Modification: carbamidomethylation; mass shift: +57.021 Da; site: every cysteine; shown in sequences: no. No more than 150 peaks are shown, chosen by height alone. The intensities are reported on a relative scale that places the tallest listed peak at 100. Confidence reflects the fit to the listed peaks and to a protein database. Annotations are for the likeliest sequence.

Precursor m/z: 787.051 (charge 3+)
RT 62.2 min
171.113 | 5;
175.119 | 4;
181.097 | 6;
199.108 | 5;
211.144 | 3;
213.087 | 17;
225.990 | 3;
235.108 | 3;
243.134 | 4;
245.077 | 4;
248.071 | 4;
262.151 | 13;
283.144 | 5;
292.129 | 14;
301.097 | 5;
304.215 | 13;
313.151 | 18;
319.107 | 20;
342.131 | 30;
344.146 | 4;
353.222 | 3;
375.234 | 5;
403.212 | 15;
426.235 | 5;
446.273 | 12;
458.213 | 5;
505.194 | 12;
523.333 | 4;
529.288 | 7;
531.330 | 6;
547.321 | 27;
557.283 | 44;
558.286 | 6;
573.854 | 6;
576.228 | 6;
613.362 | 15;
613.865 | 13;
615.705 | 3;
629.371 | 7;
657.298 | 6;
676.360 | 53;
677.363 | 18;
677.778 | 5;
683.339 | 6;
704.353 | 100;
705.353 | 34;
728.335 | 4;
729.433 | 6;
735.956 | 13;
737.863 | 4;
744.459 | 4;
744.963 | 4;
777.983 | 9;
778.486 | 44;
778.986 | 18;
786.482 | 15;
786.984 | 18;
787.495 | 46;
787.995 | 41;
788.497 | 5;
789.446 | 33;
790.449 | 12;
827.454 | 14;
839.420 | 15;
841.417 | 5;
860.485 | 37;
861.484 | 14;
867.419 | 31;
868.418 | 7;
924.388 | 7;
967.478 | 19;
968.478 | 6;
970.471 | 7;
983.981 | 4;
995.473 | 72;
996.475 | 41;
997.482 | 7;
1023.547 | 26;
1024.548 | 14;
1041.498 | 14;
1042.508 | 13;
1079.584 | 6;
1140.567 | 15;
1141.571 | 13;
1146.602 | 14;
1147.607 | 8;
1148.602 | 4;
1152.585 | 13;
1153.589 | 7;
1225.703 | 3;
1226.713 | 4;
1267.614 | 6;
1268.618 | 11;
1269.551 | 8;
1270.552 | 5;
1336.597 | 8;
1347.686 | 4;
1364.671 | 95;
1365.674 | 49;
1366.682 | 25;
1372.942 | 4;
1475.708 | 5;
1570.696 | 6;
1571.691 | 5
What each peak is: 175.119 (y(1) +R), 262.151 (y(2) +S), 375.234 (y(3) +L), 446.273 (y(4) +A), 547.321 (y(5) +T), 676.360 (y(6) +E), 789.446 (y(7) +L), 860.485 (y(8) +A), 1023.547 (y(9) +Y), 1152.585 (y(10) +E), 1267.614 (y(11) +D), 1364.671 (y(12) +P), 458.213 (b(4)), 557.283 (b(5) +V), 704.353 (b(6) +F), 867.419 (b(7) +Y), 995.473 (b(8) +Q), 1336.597 (b(11) +PDE), 1570.696 (b(13) +YA), 1475.708 (y(13)-NH3), 737.863 (y(13)-H2O++), 529.288 (a(5)), 839.420 (a(7)), 967.478 (a(8)), 213.087 (int. PD), 235.108 (int. YA), 243.134 (int. LE), 245.077 (int. DE), 292.129 (int. YQ), 342.131 (int. PDE), 505.194 (int. PDEY), 576.228 (int. PDEYA), 558.286 (b(5) isotope), 677.363 (y(6) isotope), 705.353 (b(6) isotope), 790.449 (y(7) isotope), 861.484 (y(8) isotope), 868.418 (b(7) isotope), 968.478 (a(8) isotope), 996.475 (b(8) isotope), 997.482 (b(8) 2nd isotope), 1024.548 (y(9) isotope), 1153.589 (y(10) isotope), 1365.674 (y(12) isotope), 1366.682 (y(12) 2nd isotope), 1571.691 (b(13) isotope)
Best match: RN[Ammonia-loss]GFVFYQPDEYALETALSR - likely, 70%; none of these - unlikely, 30%
Observed mass: 2358.131 Da

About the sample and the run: Biological source: Synechocystis sp. PCC 6803 substr. GT-I. Recorded for this sample: strain: PCC 6803 substrain GT-I; material: cells; medium: BG-11; setting: turbidostat photobioreactor, artificial day-night light regime, 7% CO2. Digested with trypsin. Which instrument and fragmentation? Q Exactive HF and HCD.